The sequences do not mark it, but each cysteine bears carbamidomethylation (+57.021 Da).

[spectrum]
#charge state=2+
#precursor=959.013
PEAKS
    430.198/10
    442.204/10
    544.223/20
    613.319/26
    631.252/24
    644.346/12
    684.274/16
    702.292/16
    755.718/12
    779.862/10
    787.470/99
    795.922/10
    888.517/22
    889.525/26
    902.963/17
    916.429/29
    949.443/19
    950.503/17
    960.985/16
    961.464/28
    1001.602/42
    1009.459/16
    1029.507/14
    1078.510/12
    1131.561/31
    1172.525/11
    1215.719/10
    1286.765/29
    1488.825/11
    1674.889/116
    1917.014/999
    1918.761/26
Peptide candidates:
  IEGEDSAK[+86.0368]LTPIGYIPK (probable, 90%)
Formula: C87H141N19O29
Calculated monoisotopic mass: 1916.0143 Da
Explained intensity: 82%
Cleavages seen: 8 of 16
Source protein: Phosphoenolpyruvate carboxykinase, cytosolic [GTP] (Pck1, Q9Z2V4)
Protein positions: 544-560
Taxon: Mus musculus
Order not fixed by the main ion series: I1-E2, G3-E4, P11-K17
Labelled peaks: 544.22 (b5) | 631.25 (b6) | 702.29 (b7) | 787.47 (y7) | 888.52 (y8) | 916.43 (b8) | 950.50 (p-NH3 2+) | 1001.60 (y9) | 1029.51 (b9) | 1286.77 (y11) | 1488.83 (y13) | 1674.89 (y15) | 1917.01 (p)

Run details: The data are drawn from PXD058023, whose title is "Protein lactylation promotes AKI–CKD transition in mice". The analysed material came from Mus musculus. The study asks whether protein lactylation drives the transition from acute kidney injury to chronic kidney disease in mice. Severe and moderate ischemic AKI models (35 or 25 min bilateral renal ischemia) were compared, and the lactylome of kidney tissue was profiled over time after injury. Sample conditions: material: kidney. The proteins had been digested by trypsin. Instrument | timsTOF Pro. Processing: isotope clusters collapsed and converted to charge 1; other peaks left as measured.